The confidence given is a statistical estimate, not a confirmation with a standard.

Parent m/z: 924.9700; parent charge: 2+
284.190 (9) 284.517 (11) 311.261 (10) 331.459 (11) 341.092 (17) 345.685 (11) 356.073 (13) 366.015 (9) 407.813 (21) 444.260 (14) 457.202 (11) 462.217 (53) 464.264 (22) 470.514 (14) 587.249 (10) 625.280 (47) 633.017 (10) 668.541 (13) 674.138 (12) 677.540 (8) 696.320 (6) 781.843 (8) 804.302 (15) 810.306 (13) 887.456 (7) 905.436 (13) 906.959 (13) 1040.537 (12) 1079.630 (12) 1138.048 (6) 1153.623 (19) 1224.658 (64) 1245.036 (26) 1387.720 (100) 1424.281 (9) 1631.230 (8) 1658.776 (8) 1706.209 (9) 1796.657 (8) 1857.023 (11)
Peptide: THLLFLDAELAYPTSTG - 90%
Formula: C85H129N19O27 | Error: -2.7 ppm | Matched intensity: 45% | Cleavages seen: 5 of 16 | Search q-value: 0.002 | Observed mass: 1847.925 Da | Stretches of unproven order: T1-E9, P13-T16
Explained peaks: y5 462.217, y6 625.280, y7 696.320, b16++ 887.456, b9 1040.537, b10 1153.623, b11 1224.658, b12 1387.720

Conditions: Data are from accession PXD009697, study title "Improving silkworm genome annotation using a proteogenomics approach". This one is from Bombyx mori. Proteogenomic reannotation of the silkworm genome using about 9.8 million mass spectra pooled from earlier proteomics analyses of many silkworm tissues (silk glands, gonads, head, brain, endocrine glands, hemolymph, fat body, embryo) of domestic silkworm and posterior silk gland of wild silkworm. Spectra were searched to find new genes, splice variants and corrected gene models. Digestion of the proteins employed trypsin. Measurements were performed with LTQ Orbitrap as the instrument.